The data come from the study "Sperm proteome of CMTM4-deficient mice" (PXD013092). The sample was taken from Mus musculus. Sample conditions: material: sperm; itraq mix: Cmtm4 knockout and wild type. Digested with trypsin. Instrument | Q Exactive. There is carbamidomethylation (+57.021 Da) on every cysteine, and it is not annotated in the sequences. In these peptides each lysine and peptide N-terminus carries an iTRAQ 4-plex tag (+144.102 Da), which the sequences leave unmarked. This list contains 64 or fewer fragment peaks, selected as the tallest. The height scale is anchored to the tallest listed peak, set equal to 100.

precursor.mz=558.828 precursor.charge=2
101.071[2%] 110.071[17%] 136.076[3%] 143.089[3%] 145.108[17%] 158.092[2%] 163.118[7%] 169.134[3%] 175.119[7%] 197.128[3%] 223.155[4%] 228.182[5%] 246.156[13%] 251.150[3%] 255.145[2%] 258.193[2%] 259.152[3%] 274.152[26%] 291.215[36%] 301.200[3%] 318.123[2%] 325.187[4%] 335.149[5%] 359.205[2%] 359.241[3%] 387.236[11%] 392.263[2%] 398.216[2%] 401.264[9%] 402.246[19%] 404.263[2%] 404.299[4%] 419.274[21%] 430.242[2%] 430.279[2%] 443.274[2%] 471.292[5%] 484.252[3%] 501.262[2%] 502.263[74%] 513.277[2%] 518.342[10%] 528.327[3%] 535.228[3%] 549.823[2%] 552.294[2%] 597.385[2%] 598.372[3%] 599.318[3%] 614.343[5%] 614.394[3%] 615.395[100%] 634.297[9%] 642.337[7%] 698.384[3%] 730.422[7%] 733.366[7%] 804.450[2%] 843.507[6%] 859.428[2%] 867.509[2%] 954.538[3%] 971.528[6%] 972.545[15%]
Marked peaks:
- y1 +K, 291.215
- y2 +Q, 419.274
- y3 +V, 518.342
- y4 +P, 615.395
- y5 +D, 730.422
- y6 +L, 843.507
- b1 +E, 274.152
- b2 +L, 387.236
- b3 +D, 502.263
- b4 +P, 599.318
- b5 +V, 698.384
- y2-H2O, 401.264
- y2-NH3, 402.246
- y4-H2O, 597.385
- y4-NH3, 598.372
- b3-H2O, 484.252
- a1, 246.156
- a2, 359.241
- precursor-H2O++, 549.823
- PV-CO internal, 169.134
- PV internal, 197.128
- PVQ internal, 325.187
- Imm-Q, 101.071
- intact tag, 145.108
Best match: ELDPVQK
Confidence in the match: very strong
Mods: only the fixed ones
Formula: C44[13C]6H85N11[15N]2O15
Explained intensity: 70%
Bonds covered: 6 of 6